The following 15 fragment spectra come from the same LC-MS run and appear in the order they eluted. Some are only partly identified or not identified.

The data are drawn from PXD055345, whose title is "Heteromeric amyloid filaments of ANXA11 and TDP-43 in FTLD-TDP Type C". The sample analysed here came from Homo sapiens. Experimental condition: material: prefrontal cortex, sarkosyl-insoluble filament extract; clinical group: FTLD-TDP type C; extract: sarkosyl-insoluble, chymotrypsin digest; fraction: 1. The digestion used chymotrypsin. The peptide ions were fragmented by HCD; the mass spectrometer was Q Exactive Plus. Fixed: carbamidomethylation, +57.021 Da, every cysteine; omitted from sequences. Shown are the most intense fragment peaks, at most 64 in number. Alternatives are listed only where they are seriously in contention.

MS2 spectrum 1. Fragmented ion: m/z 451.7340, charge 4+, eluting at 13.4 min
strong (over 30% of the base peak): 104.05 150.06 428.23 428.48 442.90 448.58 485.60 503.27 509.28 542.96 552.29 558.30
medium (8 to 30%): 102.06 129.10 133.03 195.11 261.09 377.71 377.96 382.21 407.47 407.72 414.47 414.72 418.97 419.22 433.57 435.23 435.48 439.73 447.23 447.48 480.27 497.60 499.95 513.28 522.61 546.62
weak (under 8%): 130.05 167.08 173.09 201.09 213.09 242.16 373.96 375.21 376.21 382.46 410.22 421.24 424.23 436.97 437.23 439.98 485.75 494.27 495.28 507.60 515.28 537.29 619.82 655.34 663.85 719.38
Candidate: RAVRETQEREAKAEM
Confidence in the match: 0.99
Competing matches: none close
Calculated mass: 1802.9057 Da; Species: Homo sapiens; Neutral mass: 1802.907 Da; Residues the ladder does not order: R1-R4, E5-Q7, E8-R9
Peak identities: 552.29 b14+++ | 150.06 y1+ | 485.60 b12+++ | 442.90 b11+++ | 104.05 imm(M) | 509.28 b13+++ | 419.22 b10+++ | 261.09 y2-H2O+ | 447.23 p-H2O++++ | 447.48 p-NH3++++ | 102.06 imm(E) | 655.34 b11-NH3++ | 719.38 b12-NH3++ | 663.85 b11++ | 619.82 b10-NH3++ | 376.21 b9+++ | 242.16 b4++ | 421.24 b7++

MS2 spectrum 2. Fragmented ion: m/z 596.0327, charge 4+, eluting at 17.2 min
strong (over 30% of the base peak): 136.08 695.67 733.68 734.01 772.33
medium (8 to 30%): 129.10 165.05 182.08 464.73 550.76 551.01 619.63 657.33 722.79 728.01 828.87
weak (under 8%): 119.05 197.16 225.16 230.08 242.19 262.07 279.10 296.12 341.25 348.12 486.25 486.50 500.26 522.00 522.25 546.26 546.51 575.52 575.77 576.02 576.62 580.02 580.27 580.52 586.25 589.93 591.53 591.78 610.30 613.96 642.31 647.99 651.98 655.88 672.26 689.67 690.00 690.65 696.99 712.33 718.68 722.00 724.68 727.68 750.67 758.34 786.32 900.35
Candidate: KEQRDRDEREKQEEIDNY picked at isotope +1
Confidence in the match: 0.90
Competing matches: none close
Calculated mass: 2379.1051 Da; Species: Homo sapiens; Neutral mass: 2380.102 Da (M+1 peak); Residues the ladder does not order: K1-D5, R6-D7, E8-E13, I15-D16
Peak identities: 734.01 b17+++ isotope | 136.08 imm(Y) | 695.67 b16+++ | 733.68 b17+++ | 182.08 y1+ | 619.63 b14+++ | 657.33 b5+ | 464.73 b7++ | 296.12 y2+ | 279.10 y2-NH3+ | 576.62 b13+++ | 591.53 p-NH3++++ | 591.78 p-NH3++++ isotope

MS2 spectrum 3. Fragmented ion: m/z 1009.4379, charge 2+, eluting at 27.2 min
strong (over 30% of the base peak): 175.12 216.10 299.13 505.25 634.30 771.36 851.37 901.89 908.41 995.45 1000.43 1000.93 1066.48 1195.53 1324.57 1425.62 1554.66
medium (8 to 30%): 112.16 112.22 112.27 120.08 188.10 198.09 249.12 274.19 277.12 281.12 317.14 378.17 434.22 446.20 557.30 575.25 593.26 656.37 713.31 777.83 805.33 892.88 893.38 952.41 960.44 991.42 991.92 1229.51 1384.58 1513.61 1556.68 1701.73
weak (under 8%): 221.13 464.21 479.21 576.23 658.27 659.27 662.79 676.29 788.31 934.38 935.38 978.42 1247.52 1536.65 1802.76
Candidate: NTTFETEEASHHEACVR
Confidence in the match: 0.99
Competing matches: none close
Calculated mass: 2016.8596 Da; Species: Homo sapiens; Neutral mass: 2016.861 Da; Residues the ladder does not order: N1-T2
Peak identities: 1000.93 p-NH3++ | 771.36 y6+ | 216.10 b2+ | 995.45 y8+ | 505.25 y4+ | 1066.48 y9+ | 908.41 y7+ | 1425.62 y12+ | 634.30 y5+ | 1195.53 y10+ | 299.13 b3-H2O+ | 1000.43 p-H2O++ | 175.12 y1+ | 1324.57 y11+ | 901.89 y15++ | 851.37 y14++ | 1554.66 y13+ | 446.20 b4-H2O+ | 713.31 y12++ | 434.22 y3+ | 1701.73 y14+ | 777.83 y13++ | 378.17 internal TFE | 188.10 a2+ | 317.14 b3+ | 893.38 y15-NH3++ | 593.26 b5+ | 1513.61 b13+ | 1384.58 b12+ | 198.09 b2-H2O+ | 274.19 y2+ | 249.12 internal TF | 1229.51 b11-H2O+ | 575.25 b5-H2O+ | 805.33 b7-H2O+ | 120.08 imm(F) | 892.88 y15-H2O++ | 277.12 internal FE | 221.13 internal TF-CO | 1247.52 b11+ | 676.29 b6-H2O+ | 978.42 y8-NH3+ | 1802.76 y15+ | 1536.65 y13-H2O+ | 464.21 b4+ | 662.79 y11++ | 576.23 b5-NH3+ | 479.21 internal TTFE | 934.38 b8-H2O+

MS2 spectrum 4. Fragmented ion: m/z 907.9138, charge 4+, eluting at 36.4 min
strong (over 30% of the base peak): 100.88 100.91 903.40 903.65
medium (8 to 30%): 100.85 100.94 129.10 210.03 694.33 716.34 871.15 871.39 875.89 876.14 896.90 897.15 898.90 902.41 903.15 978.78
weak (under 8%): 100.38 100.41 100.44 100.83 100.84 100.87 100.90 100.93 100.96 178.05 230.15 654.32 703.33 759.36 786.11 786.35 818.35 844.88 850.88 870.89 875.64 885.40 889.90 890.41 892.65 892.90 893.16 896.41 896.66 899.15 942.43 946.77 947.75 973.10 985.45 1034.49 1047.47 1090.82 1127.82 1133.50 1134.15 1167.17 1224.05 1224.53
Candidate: KTEEGEIDYSAEEGENRREATPRGGGDGGGGGRSF picked at isotope +1
Confidence in the match: 0.90
Competing matches: none close
Calculated mass: 3626.6218 Da; Species: Homo sapiens; Neutral mass: 3627.626 Da (M+1 peak); Residues the ladder does not order: E3-E6, Y9-E12, G14-E15, N16-R18, A20-D27, G28-F35
Peak identities: 903.65 p-NH3++++ isotope | 903.40 p-NH3++++ | 903.15 p-H2O++++ | 694.33 y8+ | 902.41 b8+ | 978.78 b27+++ | 875.89 y34++++ isotope | 876.14 y34++++ 2nd isotope | 716.34 y22+++ | 1047.47 b18++ | 654.32 y20+++ | 759.36 y23+++ | 875.64 y34++++ | 1167.17 y34+++ | 985.45 y29+++ | 1133.50 y33+++ | 947.75 y28+++ | 703.33 y16++ | 230.15 b2+

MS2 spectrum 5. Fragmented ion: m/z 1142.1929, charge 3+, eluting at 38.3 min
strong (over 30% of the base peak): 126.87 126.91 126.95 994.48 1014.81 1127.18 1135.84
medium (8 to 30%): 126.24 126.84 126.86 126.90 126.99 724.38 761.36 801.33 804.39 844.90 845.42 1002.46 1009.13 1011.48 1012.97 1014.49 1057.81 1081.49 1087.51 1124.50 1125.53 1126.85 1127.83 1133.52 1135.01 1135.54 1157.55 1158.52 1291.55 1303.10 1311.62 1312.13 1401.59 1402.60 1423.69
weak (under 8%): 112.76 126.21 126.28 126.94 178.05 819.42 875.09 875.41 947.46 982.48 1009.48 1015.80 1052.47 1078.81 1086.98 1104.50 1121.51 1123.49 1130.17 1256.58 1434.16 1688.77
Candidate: TAQQQEDIKDEDEREARENVKREQDEAY picked at isotope +2
Confidence in the match: 0.50
Competing matches: none close
Neutral mass: 3423.557 Da (M+2 peak)
Peak identities: 1135.84 p-NH3+++ | 1011.48 y16++ | 1312.13 y21++ isotope | 1157.55 b10+ | 1135.54 p-H2O+++ | 1133.52 y18++ | 1311.62 y21++ | 1402.60 b12+ isotope | 804.39 y13++ | 1401.59 b12+ | 801.33 b7+ | 1012.97 b17-H2O++ | 1124.50 y18-H2O++ | 1135.01 b19-NH3++ | 1303.10 y21-NH3++

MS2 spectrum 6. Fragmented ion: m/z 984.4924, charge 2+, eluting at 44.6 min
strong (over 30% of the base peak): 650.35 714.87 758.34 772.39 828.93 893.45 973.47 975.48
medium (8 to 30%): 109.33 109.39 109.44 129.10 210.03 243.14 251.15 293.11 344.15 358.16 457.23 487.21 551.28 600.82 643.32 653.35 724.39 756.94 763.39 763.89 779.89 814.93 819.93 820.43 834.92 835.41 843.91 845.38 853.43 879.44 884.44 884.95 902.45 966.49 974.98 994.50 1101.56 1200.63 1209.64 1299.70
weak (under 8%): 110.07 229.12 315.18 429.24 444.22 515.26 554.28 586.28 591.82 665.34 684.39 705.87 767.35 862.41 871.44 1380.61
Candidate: SAREAQDSKKVVEDIEY picked at isotope +1
Confidence in the match: 0.99
Competing matches: none close
Calculated mass: 1965.9643 Da; Species: Homo sapiens; Neutral mass: 1966.970 Da (M+1 peak); Residues the ladder does not order: S1-R3
Peak identities: 893.45 b16++ | 828.93 b15++ | 772.39 b14++ | 758.34 b7+ | 975.48 p-NH3++ | 714.87 b13++ | 650.35 b12++ | 973.47 b9+ | 1101.56 b10+ | 974.98 p-H2O++ | 1200.63 b11+ | 1299.70 b12+ | 1209.64 y10+ | 600.82 b11++ | 884.95 b16-NH3++ | 293.11 y2-H2O+ | 344.15 internal VED | 994.50 y8+ | 551.28 b10++ | 457.23 internal VEDI | 487.21 internal EDIE | 820.43 b15-H2O++ isotope | 763.89 b14-H2O++ isotope | 358.16 internal EDI | 884.44 b16-H2O++ | 243.14 internal IE | 763.39 b14-H2O++ | 845.38 b8+ | 819.93 b15-H2O++ | 643.32 b6+ | 229.12 internal VE | 767.35 y6+ | 591.82 b11-H2O++ | 705.87 b13-H2O++ | 515.26 b5+ | 444.22 b4+ | 315.18 b3+

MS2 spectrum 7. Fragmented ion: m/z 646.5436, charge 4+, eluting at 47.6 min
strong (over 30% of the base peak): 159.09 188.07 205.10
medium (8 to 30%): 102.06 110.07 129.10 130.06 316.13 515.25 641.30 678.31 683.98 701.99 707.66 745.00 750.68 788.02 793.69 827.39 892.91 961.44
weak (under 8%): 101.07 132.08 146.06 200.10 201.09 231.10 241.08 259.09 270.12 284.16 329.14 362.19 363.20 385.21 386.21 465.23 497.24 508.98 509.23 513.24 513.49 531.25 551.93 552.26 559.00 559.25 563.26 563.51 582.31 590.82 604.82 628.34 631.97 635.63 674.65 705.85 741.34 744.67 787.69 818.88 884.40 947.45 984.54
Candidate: KEIRSQLESHSDQN[Deamidated]MHQAEEW
Confidence in the match: 0.75
Competing matches: KEIRSQLESHSDQ[Deamidated]NMHQAEEW [0.20]
Species: Homo sapiens; Neutral mass: 2582.145 Da
Peak identities (best match): 205.10 y1+ | 159.09 imm(W) | 110.07 imm(H) | 316.13 y2-H2O+ | 750.68 b19+++ | 683.98 b17+++ | 707.66 b18+++ | 793.69 b20+++ | 827.39 b14++ | 892.91 b15++ | 961.44 b16++ | 641.30 b16+++ | 102.06 imm(E) | 101.07 imm(Q) | 604.82 b10++ | 231.10 internal EE-CO | 705.85 b12++ | 818.88 b14-NH3++ | 552.26 b14+++ isotope | 984.54 b8+ | 259.09 internal EE | 363.20 b6-NH3++ | 884.40 b15-NH3++ | 329.14 internal QAE | 551.93 b14+++ | 200.10 internal QA | 241.08 internal EE-H2O | 201.09 internal AE

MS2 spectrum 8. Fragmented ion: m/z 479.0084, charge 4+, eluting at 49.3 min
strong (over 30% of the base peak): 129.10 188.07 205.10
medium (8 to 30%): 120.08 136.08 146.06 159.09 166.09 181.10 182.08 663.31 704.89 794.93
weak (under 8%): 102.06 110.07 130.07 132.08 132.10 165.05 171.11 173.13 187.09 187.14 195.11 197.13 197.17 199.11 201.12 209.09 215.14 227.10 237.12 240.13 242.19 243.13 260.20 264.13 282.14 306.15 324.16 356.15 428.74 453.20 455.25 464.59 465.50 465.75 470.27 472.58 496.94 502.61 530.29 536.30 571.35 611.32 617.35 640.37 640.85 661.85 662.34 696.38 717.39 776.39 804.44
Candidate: KLETVKEKPPEEPTTW picked at isotope +1
Confidence in the match: 0.90
Competing matches: none close
Calculated mass: 1910.9989 Da; Species: Homo sapiens; Neutral mass: 1912.004 Da (M+1 peak); Residues the ladder does not order: K1-L2, E3-V5, K6-E11
Peak identities: 205.10 y1+ | 159.09 imm(W) | 704.89 b12++ | 794.93 b14-H2O++ | 453.20 internal PPEE | 102.06 imm(E) | 306.15 y2+ | 696.38 b12-NH3++ | 470.27 b12+++ | 502.61 b13+++ | 571.35 b5+ | 324.16 internal PPE | 640.37 b11++ | 187.09 y1-H2O+ | 662.34 y11-H2O++ | 242.19 b2+ | 455.25 b4-NH3+ | 356.15 internal PEE

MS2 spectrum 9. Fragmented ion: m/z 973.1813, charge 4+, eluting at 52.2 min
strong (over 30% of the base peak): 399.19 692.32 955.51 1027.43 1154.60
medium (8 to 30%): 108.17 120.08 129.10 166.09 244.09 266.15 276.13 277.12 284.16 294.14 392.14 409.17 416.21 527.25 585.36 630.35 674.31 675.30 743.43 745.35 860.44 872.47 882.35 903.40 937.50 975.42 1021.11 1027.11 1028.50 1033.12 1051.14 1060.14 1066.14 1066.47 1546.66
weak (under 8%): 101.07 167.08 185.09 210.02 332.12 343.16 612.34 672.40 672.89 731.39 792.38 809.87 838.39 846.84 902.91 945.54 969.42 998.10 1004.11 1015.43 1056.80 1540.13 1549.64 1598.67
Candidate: VMKKGDVEGSQSQDEGEGSGESERGSGSQSSVPSVDQF picked at isotope +2
Confidence in the match: 0.75
Competing matches: VMKKGDVEGSQSQDEGEGSGESERGSGSQ[Deamidated]SSVPSVDQF picked at isotope +1 [0.10]
Species: Homo sapiens; Neutral mass: 3888.696 Da (M+2 peak)
Peak identities (best match): 692.32 y6+ | 399.19 internal PSVD | 527.25 internal PSVDQ | 244.09 internal GEG | 1066.47 b32+++ isotope | 277.12 y2-NH3+ | 266.15 internal SVP-H2O | 409.17 y3+ | 1033.12 b31+++ | 745.35 b14++ | 1066.14 b32+++ | 903.40 b27+++ | 276.13 y2-H2O+ | 675.30 y6-NH3+ | 416.21 b12+++ | 392.14 y3-NH3+ | 284.16 internal SVP | 294.14 y2+ | 166.09 y1+ | 120.08 imm(F) | 674.31 y6-H2O+ | 1004.11 b30+++ | 1598.67 b32++ | 902.91 b17++ | 809.87 b15++ | 343.16 internal VDQ | 101.07 imm(Q) | 838.39 b16++ | 1540.13 b31-H2O++

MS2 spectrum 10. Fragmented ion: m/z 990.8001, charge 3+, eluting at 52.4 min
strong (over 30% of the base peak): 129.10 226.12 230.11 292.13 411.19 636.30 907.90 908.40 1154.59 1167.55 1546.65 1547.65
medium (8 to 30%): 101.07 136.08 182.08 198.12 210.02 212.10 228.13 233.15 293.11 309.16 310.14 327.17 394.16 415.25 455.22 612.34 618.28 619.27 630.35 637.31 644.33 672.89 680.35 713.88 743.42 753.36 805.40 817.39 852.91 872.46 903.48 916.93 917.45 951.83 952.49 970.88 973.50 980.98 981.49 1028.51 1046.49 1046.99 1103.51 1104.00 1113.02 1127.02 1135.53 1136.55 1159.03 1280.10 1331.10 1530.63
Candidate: KNPHVQQAAQNAAM[Oxidation]GAAQGAMNQPQTQY picked at isotope +1
Confidence in the match: 0.90
Competing matches: none close
Calculated mass: 2968.3668 Da; Species: Homo sapiens; Neutral mass: 2969.378 Da (M+1 peak); Residues the ladder does not order: K1-A8, A9-A12, A13-M14, G15-A16, G19-A20, P24-Q25
Peak identities: 636.30 y5+ | 1167.55 b23++ | 226.12 b2-NH3+ | 292.13 y2-H2O+ | 411.19 y3+ | 309.16 internal PQT-H2O | 327.17 internal PQT | 455.22 internal QPQT | 1159.03 b23-NH3++ | 293.11 y2-NH3+ | 980.98 b20++ | 1103.51 b22++ | 753.36 b14++ | 817.39 b16++ | 852.91 b17++ | 182.08 y1+ | 101.07 imm(Q) | 618.28 y5-H2O+ | 916.93 b18++ | 394.16 y3-NH3+ | 619.27 y5-NH3+ | 310.14 y2+ | 644.33 b12++ | 136.08 imm(Y) | 903.48 b8+ | 1046.49 b21++ | 1280.10 b25++

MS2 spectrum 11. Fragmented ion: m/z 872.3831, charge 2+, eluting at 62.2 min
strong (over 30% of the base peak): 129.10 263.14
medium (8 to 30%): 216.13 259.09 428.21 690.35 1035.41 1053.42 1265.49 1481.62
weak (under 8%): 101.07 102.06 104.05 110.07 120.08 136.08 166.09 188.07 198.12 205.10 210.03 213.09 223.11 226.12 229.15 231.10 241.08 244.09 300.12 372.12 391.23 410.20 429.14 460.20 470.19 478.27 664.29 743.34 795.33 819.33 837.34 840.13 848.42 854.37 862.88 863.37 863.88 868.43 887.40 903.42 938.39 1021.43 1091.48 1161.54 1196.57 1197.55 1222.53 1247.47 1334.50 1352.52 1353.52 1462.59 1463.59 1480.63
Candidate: EEMGFKDTDPDSKPF picked at isotope +1
Confidence in the match: 0.99
Competing matches: none close
Calculated mass: 1741.7505 Da; Neutral mass: 1742.752 Da (M+1 peak); Residues the ladder does not order: M3-K6, P10-D11
Peak identities: 263.14 y2+ | 1053.42 b9+ | 690.35 y6+ | 216.13 internal SK | 428.21 internal PDSK | 1035.41 b9-H2O+ | 259.09 b2+ | 1481.62 b13+ isotope | 1265.49 b11+ | 120.08 imm(F) | 213.09 internal DP | 300.12 internal PDS | 478.27 y4+ | 231.10 a2+ | 1480.63 b13+ | 1353.52 b12+ isotope | 166.09 y1+ | 391.23 y3+ | 198.12 internal SK-H2O | 863.37 p-NH3++ | 1352.52 b12+ | 429.14 b4-H2O+ | 460.20 internal KDTD | 1463.59 b13-NH3+ | 1334.50 b12-H2O+ | 372.12 b3-H2O+ | 205.10 internal GF | 1462.59 b13-H2O+ | 837.34 b7+ | 241.08 b2-H2O+ | 1247.47 b11-H2O+ | 102.06 a1+ | 862.88 p-H2O++ | 104.05 imm(M) | 819.33 b7-H2O+ | 1021.43 y9+ | 938.39 b8+

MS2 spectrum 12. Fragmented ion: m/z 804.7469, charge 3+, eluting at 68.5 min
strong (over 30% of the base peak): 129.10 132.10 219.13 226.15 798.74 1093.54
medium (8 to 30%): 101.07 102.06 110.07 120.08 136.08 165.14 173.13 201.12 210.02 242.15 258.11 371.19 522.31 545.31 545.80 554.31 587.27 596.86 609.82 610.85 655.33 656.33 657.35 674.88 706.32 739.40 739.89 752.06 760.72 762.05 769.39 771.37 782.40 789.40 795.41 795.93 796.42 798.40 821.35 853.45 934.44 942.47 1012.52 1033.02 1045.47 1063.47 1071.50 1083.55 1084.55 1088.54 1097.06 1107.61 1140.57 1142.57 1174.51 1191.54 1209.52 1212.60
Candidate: KPPAQKSIQEIQELDKDDESL picked at isotope +1
Confidence in the match: 0.99
Competing matches: none close
Calculated mass: 2410.2227 Da; Species: Homo sapiens; Neutral mass: 2411.219 Da (M+1 peak); Residues the ladder does not order: K1-P2, P3-Q5, K6-E10, K16-E19
Peak identities: 219.13 y2+ | 132.10 y1+ | 226.15 b2+ | 1093.54 y19++ | 798.74 p-NH3+++ | 1097.06 b19++ | 1063.47 y9+ | 610.85 b11++ | 1174.51 y10-NH3+ | 821.35 y7+ | 934.44 y8+ | 1191.54 y10+ | 554.31 b10++ | 739.89 b13++ isotope | 739.40 b13++ | 242.15 internal IQ | 522.31 b5+ | 1045.47 y9-H2O+ | 201.12 y2-H2O+ | 674.88 b12++ | 853.45 b15++ | 258.11 internal QE | 1084.55 y19-H2O++ | 706.32 y6+ | 102.06 imm(E) | 1088.54 b19-NH3++ | 101.07 imm(Q) | 1140.57 b20++ | 545.80 b10-NH3++ | 798.40 p-H2O+++ | 1107.61 b10+ | 587.27 y10-H2O++ | 545.31 b10-H2O++ | 371.19 internal IQE

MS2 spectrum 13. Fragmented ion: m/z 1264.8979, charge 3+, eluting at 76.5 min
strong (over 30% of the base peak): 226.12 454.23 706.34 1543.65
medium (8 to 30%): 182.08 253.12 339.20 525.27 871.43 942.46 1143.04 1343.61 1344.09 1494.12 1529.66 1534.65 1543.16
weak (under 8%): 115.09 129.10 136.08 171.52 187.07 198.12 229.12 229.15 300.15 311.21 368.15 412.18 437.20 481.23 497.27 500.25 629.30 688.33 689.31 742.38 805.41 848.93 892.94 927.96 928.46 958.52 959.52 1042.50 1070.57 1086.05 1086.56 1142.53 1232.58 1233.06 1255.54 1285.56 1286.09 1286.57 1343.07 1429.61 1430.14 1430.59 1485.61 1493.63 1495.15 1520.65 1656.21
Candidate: RSQQELEAKLEQQ[Deamidated]QSAGGDAEGGGDDGDEVPQIDAY picked at isotope +1
Confidence in the match: 0.30
Competing matches: RSQQELEAKLEQ[Deamidated]QQSAGGDAEGGGDDGDEVPQIDAY picked at isotope +1 [0.30]; RSQQELEAKLEQQQ[Deamidated]SAGGDAEGGGDDGDEVPQIDAY picked at isotope +1 [0.30]
Species: Homo sapiens; Neutral mass: 3791.672 Da (M+1 peak)
Peak identities (best match): 706.34 y6+ | 226.12 internal PQ | 1543.65 b30++ | 454.23 internal EVPQ | 525.27 internal PQIDA | 339.20 internal PQI | 1494.12 b29++ | 1343.61 b26++ | 871.43 b7+ | 182.08 y1+ | 1143.04 b21++ | 942.46 b8+ | 253.12 y2+ | 1534.65 b30-H2O++ | 1429.61 b28++ | 688.33 y6-H2O+ | 1286.09 b25++ | 689.31 y6-NH3+ | 742.38 b6+ | 198.12 internal PQ-CO | 300.15 internal IDA | 805.41 y7+ | 229.12 internal EV | 187.07 internal DA | 629.30 b5+ | 481.23 y4+ | 136.08 imm(Y) | 1070.57 b9+ | 928.46 b16++ | 1656.21 b32++ | 500.25 b4+ | 1485.61 b29-NH3++ | 368.15 y3+ | 892.94 b15++

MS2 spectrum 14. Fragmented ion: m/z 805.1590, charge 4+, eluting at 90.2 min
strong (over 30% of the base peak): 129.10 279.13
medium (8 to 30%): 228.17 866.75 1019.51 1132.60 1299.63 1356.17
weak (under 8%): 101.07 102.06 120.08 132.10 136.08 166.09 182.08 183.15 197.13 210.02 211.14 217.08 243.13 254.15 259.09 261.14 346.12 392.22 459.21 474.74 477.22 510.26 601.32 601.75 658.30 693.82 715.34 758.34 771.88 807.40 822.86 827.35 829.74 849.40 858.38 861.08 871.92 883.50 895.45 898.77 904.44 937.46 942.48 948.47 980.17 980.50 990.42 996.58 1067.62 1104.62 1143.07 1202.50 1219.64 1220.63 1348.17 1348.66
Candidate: VKPGAENSRDYPDLAEEAGKKALADAQIPY picked at isotope +1
Confidence in the match: 0.90
Competing matches: none close
Calculated mass: 3215.6099 Da; Species: Homo sapiens; Neutral mass: 3216.607 Da (M+1 peak); Residues the ladder does not order: V1-K2, P3-D13, E17-L23, A24-Q27
Peak identities: 279.13 y2+ | 228.17 b2+ | 942.48 b27+++ | 980.50 b28+++ isotope | 392.22 y3+ | 980.17 b28+++ | 101.07 imm(Q) | 102.06 imm(E) | 182.08 y1+ | 136.08 imm(Y) | 871.92 b16++ | 771.88 b14++ | 211.14 b2-NH3+ | 715.34 b13++ | 807.40 b15++ | 1220.63 b23++

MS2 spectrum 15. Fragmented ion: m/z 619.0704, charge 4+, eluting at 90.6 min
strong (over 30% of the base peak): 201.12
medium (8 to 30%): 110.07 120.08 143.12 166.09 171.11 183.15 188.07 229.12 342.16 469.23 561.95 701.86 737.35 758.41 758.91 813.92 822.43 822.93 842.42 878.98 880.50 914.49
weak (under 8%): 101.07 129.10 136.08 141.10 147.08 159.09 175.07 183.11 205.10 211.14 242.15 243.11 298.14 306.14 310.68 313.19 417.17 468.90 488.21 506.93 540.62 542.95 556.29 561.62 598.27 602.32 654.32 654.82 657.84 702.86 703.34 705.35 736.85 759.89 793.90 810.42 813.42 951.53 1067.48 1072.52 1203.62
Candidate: DLSSNQAIQIAQHDAPVKTIHW picked at isotope +1
Confidence in the match: 0.95
Competing matches: none close
Calculated mass: 2471.2557 Da; Species: Homo sapiens; Neutral mass: 2472.252 Da (M+1 peak); Residues the ladder does not order: D1-L2, S3-Q6, A11-Q12, H13-D14, P16-K18, T19-I20
Peak identities: 201.12 a2+ | 229.12 b2+ | 342.16 y2+ | 878.98 y15++ | 110.07 imm(H) | 701.86 y12++ | 914.49 y16++ | 822.93 y14++ isotope | 813.92 y14-NH3++ | 758.91 y13++ isotope | 758.41 y13++ | 822.43 y14++ | 880.50 y7+ | 602.32 y10++ | 243.11 internal NQ | 556.29 y4+ | 101.07 imm(Q) | 205.10 y1+ | 951.53 y8+ | 813.42 y14-H2O++ | 313.19 internal QAI | 242.15 internal IQ | 175.07 internal SS | 657.84 y11-NH3++ | 1203.62 y10+ | 417.17 internal SSNQ | 147.08 internal SS-CO | 159.09 imm(W) | 298.14 b3-H2O+